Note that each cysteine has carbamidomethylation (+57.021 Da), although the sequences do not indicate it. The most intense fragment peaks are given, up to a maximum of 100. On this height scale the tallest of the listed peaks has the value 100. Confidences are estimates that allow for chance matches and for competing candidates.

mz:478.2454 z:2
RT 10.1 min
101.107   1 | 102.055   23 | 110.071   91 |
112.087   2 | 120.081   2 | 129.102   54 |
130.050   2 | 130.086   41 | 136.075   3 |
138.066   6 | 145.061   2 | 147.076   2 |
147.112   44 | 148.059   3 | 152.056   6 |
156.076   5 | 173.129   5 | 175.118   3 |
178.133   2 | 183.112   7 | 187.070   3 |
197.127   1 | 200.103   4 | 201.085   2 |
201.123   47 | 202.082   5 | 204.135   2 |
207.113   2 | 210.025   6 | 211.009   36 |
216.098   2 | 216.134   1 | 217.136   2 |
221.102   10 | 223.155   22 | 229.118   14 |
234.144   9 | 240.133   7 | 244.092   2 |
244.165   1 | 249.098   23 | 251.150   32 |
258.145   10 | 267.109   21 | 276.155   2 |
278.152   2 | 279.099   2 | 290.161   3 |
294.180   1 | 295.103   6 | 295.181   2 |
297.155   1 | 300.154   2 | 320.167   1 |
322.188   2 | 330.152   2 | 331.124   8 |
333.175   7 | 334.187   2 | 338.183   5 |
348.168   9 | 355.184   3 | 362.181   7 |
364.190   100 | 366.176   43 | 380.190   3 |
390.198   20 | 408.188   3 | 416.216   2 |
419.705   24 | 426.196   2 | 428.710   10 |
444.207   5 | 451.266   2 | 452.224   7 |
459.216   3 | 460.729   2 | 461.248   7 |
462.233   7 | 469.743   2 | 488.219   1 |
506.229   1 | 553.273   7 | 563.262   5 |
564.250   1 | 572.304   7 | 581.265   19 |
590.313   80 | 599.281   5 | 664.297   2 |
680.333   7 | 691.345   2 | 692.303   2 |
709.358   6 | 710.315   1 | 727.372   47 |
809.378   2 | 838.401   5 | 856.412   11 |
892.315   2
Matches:
- VEHLSGGEK (confidence 99%)
Precursor mass error: -0.8 ppm
Matched intensity: 79%
Bonds covered: 8 of 8
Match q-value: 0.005
Peak labels: 101.107 (imm. K) | 102.055 (imm. E) | 110.071 (imm. H) | 129.102 (y1-H2O) | 130.086 (y1-NH3) | 145.061 (internal-SG) | 147.112 (y1) | 187.070 (internal-GE) | 201.123 (a2) | 202.082 (internal-SGG) | 223.155 (internal-HL-CO) | 229.118 (b2) | 240.133 (b4^2+) | 244.092 (internal-GGE) | 249.098 (internal-EH-H2O) | 251.150 (internal-HL) | 258.145 (y2-H2O) | 267.109 (internal-EH) | 276.155 (y2) | 331.124 (internal-SGGE) | 333.175 (y3) | 338.183 (a3) | 348.168 (b3-H2O) | 355.184 (y7-H2O^2+) | 362.181 (internal-EHL-H2O) | 364.190 (y7^2+) | 366.176 (b3) | 380.190 (internal-EHL) | 390.198 (y4) | 419.705 (y8-H2O^2+) | 428.710 (y8^2+) | 459.216 (y5-H2O) | 461.248 (b4-H2O) | 572.304 (y6-H2O) | 590.313 (y6) | 680.333 (b7) | 709.358 (y7-H2O) | 727.372 (y7) | 809.378 (b8) | 838.401 (y8-H2O) | 856.412 (y8)

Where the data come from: Proteins were cut into peptides with trypsin. Tandem mass spectra were obtained on Q Exactive.